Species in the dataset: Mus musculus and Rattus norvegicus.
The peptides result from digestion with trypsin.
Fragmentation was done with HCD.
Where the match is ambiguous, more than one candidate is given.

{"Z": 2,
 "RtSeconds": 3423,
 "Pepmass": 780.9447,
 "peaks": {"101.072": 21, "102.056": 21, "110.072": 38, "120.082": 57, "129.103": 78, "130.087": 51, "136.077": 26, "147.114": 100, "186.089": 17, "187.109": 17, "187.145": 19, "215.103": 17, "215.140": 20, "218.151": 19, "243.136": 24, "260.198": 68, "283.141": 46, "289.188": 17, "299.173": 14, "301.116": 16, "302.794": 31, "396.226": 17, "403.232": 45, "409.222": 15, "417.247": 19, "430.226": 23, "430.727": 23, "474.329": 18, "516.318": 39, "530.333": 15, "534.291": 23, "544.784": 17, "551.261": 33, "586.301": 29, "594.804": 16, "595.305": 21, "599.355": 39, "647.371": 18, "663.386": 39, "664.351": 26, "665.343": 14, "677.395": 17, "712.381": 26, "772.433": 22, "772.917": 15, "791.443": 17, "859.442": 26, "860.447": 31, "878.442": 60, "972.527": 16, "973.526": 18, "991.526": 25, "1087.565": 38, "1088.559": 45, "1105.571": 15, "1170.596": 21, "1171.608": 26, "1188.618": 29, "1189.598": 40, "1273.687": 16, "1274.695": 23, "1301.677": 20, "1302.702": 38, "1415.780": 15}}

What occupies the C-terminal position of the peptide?
Lysine [K].

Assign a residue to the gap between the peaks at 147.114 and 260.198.
Gap: 113.084 | Match: leucine or isoleucine (L/I) | Residue mass: 113.084

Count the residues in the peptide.
Length: 13 residues.

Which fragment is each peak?
147.114 (y1 +K), 260.198 (y2 +I), 474.329 (y4 +TI), 712.381 (b6), 859.442 (b7 +F), 430.226 (b7^2), 972.527 (b8 +I), 1087.565 (b9 +D), 1188.618 (b10 +T), 594.804 (b10^2), 1301.677 (b11 +I), 129.103 (y1-18), 130.087 (y1-17), 1170.596 (b10-18), 586.301 (b10-17^2), 1273.687 (a11), 772.433 (precursor-17^2), 101.072 (immonium Q), 120.082 (immonium F), 430.727 (b7^2 isotope), 595.305 (b10^2 isotope), 973.526 (b8 isotope), 1088.559 (b9 isotope), 1171.608 (b10-18 isotope), 1274.695 (a11 isotope)

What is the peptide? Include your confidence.
* RPTTQQFIDTIIK [near certain]

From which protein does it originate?
BMP/retinoic acid-inducible neural-specific protein 1 (Brinp1, Q920P3, Mus musculus), residues 111 to 123 (shared; other genes: 1).

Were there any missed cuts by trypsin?
It has none.

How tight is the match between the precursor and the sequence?
Computed m/z 780.9408, giving +4.9 ppm error.